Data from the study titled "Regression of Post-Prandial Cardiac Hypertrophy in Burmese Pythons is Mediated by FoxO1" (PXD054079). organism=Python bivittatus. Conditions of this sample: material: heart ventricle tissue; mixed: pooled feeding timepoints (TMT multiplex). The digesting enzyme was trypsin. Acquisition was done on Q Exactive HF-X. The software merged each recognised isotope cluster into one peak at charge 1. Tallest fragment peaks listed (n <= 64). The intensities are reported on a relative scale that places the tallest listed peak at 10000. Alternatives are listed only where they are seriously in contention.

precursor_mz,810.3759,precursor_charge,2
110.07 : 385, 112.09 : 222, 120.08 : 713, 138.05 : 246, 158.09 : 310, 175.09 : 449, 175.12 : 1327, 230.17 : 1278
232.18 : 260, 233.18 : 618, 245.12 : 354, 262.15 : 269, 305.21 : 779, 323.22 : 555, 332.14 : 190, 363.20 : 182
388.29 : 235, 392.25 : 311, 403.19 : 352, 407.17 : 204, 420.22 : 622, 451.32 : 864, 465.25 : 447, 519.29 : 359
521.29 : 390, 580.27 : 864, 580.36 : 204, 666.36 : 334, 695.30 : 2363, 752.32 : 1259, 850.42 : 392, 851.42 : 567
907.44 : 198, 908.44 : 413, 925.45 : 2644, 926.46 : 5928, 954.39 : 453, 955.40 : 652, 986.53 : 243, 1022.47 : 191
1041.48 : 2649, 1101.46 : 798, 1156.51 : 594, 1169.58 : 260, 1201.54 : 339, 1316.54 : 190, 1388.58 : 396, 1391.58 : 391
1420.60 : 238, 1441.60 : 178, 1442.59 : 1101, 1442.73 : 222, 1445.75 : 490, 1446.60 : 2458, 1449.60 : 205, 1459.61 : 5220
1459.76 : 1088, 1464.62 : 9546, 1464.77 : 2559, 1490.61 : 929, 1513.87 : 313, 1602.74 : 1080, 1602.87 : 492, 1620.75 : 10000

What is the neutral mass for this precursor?
Multiplying (m/z − 1.00728) by 2 gives a neutral mass of 1618.737 Da.

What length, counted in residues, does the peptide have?
It contains 11 residues.

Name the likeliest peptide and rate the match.
(tmtpro)-C(cam)DDGW(ox)FVGTSR
Assignment confidence: probable

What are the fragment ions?
175.12	y(1)
262.15	y(2)
363.20	y(3)
420.22	y(4)
519.29	y(5)
666.36	y(6)
925.45	y(8)
465.25	b(1)
580.27	b(2)
695.30	b(3)
752.32	b(4)
954.39	b(5)
1101.46	b(6)
158.09	y(1)-NH3
245.12	y(2)-NH3
403.19	y(4)-NH3
850.42	y(7)-H2O
907.44	y(8)-H2O
1022.47	y(9)-H2O
407.17	GW(ox)F internal
112.09	Imm-R-NH3
120.08	Imm-F
305.21	intact tag

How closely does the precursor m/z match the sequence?
Error +0.1 ppm vs. calculated m/z 810.3758.

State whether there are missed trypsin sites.
The peptide contains none.

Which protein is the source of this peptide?
Sorbin and SH3 domain-containing protein 2 isoform X1 (SORBS2, A0A9F5MUI1), residues 1235 to 1245 (shared; other genes: 1).